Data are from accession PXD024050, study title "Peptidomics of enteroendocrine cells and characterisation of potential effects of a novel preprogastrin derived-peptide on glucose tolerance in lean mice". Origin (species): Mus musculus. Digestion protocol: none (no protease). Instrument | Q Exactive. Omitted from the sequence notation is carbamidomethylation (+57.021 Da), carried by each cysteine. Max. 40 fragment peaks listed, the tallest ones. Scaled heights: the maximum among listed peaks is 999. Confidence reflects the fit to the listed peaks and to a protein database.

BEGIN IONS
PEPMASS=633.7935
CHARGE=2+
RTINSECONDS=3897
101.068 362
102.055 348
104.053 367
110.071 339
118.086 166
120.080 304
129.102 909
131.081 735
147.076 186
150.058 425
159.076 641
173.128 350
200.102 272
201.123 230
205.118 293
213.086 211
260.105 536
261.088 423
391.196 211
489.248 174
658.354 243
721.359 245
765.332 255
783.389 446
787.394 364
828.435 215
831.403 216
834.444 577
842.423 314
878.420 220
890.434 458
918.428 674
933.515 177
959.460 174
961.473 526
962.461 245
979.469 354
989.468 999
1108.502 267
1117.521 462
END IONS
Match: SAETLREMAQM
Confidence: 99%
Calculated monoisotopic mass: 1265.5744 Da; Precursor error: -1.5 ppm; Cleavages seen: 9 of 10; From protein: LIM domain-binding protein 3 (Ldb3, Q9JKS4); Residues: 200-210; Residues the ladder does not order: S1-A2
Peak labels:
ion	m/z
imm E	102.055
imm M	104.053
a2	131.081
y1	150.058
b2	159.076
AQ internal	200.102
y2-H2O	260.105
y2-NH3	261.088
b6	658.354
y6	765.332
b7	787.394
y7	878.420
a8	890.434
b8	918.428
y8-H2O	961.473
y8	979.469
b9	989.468
y9	1108.502
b10	1117.521